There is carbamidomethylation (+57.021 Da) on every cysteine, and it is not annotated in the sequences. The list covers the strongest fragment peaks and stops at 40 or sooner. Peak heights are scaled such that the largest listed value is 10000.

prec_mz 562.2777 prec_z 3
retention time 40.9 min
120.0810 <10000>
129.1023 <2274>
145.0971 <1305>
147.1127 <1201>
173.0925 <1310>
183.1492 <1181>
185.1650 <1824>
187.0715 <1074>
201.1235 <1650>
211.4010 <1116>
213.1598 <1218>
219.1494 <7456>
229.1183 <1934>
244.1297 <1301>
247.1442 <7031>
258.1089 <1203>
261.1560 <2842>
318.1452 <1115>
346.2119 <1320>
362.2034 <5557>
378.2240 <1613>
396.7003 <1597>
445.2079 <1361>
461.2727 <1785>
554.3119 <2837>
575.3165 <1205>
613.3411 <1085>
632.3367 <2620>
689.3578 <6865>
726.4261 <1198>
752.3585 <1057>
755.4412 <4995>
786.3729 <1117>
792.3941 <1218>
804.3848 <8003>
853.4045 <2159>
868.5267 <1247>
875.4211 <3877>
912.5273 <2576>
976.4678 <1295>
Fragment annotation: 147.1127 (y1 +K) | 261.1560 (y2 +N) | 362.2034 (y3 +T) | 461.2727 (y4 +V) | 575.3165 (y5 +N) | 632.3367 (y6 +G) | 689.3578 (y7 +G) | 804.3848 (y8 +D) | 875.4211 (y9 +A) | 976.4678 (y10 +T) | 247.1442 (b2 +VF) | 346.2119 (b3 +V) | 129.1023 (y1-H2O) | 244.1297 (y2-NH3) | 173.0925 (y3-NH3^2) | 786.3729 (y8-H2O) | 792.3941 (b7-H2O) | 219.1494 (a2) | 187.0715 (int(AD)) | 201.1235 (int(VT)) | 229.1183 (int(VE)) | 120.0810 (imm F)
Best hit: VFVESFTADGGNVTNK
Posterior probability: 99%
Calculated monoisotopic mass: 1683.8104 Da
Precursor error: +0.5 ppm
Backbone bonds with an ion: 12 of 15
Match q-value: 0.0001
Protein match: Periplasmic binding protein of ABC transporter for natural amino acids (natB, Q55387)
Organism: Synechocystis sp.
Residues the ladder does not order: V1-F2, E4-F6

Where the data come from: Taxonomy: Synechocystis sp. PCC 6803 substr. GT-I. The sample: strain: PCC 6803 substrain GT-I; material: cells; medium: BG-11; setting: turbidostat photobioreactor, artificial day-night light regime, 7% CO2. Protease: trypsin. Run on Q Exactive HF, fragmented with HCD.